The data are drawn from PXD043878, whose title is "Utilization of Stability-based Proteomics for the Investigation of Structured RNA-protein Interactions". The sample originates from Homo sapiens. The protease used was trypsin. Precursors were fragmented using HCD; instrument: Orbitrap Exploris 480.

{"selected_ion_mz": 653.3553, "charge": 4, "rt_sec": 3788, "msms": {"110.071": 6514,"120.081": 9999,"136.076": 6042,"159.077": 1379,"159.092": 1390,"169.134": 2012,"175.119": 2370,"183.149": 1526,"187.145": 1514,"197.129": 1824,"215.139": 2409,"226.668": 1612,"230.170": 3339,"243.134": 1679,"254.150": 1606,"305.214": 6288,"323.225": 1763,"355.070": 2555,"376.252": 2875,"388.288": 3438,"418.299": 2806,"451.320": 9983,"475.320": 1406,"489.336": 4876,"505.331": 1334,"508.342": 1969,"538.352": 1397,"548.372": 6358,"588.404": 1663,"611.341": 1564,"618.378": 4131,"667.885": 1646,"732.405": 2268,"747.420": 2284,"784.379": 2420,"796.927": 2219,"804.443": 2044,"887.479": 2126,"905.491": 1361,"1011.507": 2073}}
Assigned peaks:
y1 +K[TMTpro]	451.320
y7(2+)	611.341
y8(2+) +I	667.885
y9(2+) +E	732.405
y10(2+) +E	796.927
b1 +[TMTpro]-A	376.252
b2 +I	489.336
b3 +E	618.378
b4 +E	747.420
b5 +G	804.443
b6 +T	905.491
b6-H2O	887.479
intact tag	305.214
Candidate: [TMTpro]-AIEEGTLEEIEEEVRQK[TMTpro]
How sure: 99%
Modified residues: a TMTpro tag on the N-terminus and a TMTpro tag on K17; Formula: C100[13C]14H190N24[15N]4O40; Precursor mass error: -4.8 ppm; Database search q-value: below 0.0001; From protein: SWI/SNF-related matrix-associated actin-dependent regulator of chromatin subfamily A member 4 (SMARCA4, P51532); Protein positions: 1391-1407; Measured neutral mass: 2609.392 Da